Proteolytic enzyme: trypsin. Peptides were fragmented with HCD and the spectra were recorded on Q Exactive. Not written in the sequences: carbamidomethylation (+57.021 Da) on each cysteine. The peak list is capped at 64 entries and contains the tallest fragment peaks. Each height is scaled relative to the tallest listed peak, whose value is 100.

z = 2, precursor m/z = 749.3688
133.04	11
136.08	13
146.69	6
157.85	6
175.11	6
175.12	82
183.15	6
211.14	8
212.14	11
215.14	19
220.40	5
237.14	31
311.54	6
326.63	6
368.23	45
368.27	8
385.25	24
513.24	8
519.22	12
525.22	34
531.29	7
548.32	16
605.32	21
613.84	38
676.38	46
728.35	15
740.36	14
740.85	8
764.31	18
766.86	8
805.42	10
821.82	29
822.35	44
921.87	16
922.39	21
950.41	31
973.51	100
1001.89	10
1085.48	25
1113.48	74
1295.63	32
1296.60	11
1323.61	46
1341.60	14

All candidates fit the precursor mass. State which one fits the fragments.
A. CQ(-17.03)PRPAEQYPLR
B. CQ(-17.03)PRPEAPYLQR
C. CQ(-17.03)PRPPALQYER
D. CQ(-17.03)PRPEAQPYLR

Choose A, CQ(-17.03)PRPAEQYPLR. b and y ion matches: 11 for A, 7 for B, 5 for C and 9 for D.

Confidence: 0.85
Fragment annotation: a1+ at 133.04 | Imm-Y at 136.08 | y1+ at 175.12 | PL-CO internal at 183.15 | PL internal at 211.14 | y3-NH3+ at 368.23 | y3+ at 385.25 | b4+ at 525.22 | y4-NH3+ at 531.29 | y4+ at 548.32 | y10-NH3++ at 605.32 | y10++ at 613.84 | y5+ at 676.38 | prec-H2O++ at 740.36 | prec-NH3++ at 740.85 | y6+ at 805.42 | b8+ at 950.41 | y8+ at 973.51 | a9+ at 1085.48 | b9+ at 1113.48 | b11+ at 1323.61